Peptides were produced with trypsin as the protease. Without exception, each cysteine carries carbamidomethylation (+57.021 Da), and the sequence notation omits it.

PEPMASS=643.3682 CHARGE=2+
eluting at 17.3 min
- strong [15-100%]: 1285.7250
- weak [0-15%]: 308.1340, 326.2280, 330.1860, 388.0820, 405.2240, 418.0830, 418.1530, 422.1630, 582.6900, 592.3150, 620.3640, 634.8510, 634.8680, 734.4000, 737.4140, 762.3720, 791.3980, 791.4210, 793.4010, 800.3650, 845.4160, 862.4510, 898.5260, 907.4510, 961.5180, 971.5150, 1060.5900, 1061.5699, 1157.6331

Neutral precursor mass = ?
1284.722 Da; that is (m/z − 1.00728) times 2.

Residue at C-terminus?
That is arginine (R).

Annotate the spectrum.
405.2240 (y3); 634.8510 (prec-NH3++); 734.4000 (y6); 791.3980 (y7); 845.4160 (y8-NH3); 862.4510 (y8); 961.5180 (y9); 1060.5900 (y10); 1157.6331 (y11)

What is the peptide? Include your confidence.
KPVVAGDTLVMR [confident]